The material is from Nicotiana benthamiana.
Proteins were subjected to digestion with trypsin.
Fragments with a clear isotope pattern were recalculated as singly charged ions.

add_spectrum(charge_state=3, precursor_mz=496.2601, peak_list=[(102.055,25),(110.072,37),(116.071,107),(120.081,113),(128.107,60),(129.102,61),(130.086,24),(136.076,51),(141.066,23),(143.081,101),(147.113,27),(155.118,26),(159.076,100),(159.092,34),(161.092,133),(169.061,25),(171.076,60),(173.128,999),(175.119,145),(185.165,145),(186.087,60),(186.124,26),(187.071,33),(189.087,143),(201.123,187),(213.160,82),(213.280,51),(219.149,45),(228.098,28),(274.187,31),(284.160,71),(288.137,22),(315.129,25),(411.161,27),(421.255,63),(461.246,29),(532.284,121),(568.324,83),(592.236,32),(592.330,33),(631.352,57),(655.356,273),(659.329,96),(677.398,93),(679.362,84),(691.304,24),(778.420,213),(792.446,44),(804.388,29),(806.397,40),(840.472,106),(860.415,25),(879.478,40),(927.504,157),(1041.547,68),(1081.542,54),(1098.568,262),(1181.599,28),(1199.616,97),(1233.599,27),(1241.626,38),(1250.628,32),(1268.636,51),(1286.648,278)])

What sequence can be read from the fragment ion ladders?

Precursor: m/z 496.2601; charge: 3+; neutral mass: 1485.758 Da.

Series: y; read from: C-terminus; start: water plus a proton (19.018):
y1 175.119: +156.101 = R
y2 274.187: +99.068 = V
y3 421.255: +147.068 = F
y4 568.324: +147.069 = F
y5 655.356: +87.032 = S
y6 840.472: +185.116 = K(+57.02)
y7 927.504: +87.032 = S
y8 1041.547: +114.043 = N
y9 1098.568: +57.021 = G
y10 1199.616: +101.048 = T
y11 1286.648: +87.032 = S
From the last y ion up to MH+: 200.12 = a gap, perhaps L/I + S, or T + V

Sequence with mass gaps: {200.12}STGNSK[+57.0215]SFFVR.

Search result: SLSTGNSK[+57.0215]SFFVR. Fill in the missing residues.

- SL: calculated 200.116, observed 200.12
The peptide's calculated mass is 1485.758 Da.

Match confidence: 90%
Fragment matches: imm. F 120.081, TG-H2O internal 141.066, TG internal 159.076, ST-CO internal 161.092, ST-H2O internal 171.076, a2 173.128, y1 175.119, ST internal 189.087, b2 201.123, y2 274.187, y3 421.255, y4 568.324, y5 655.356, y6 840.472, y7 927.504, y8 1041.547, y9-NH3 1081.542, y9 1098.568, y10-H2O 1181.599, y10 1199.616, y11-H2O 1268.636, y11 1286.648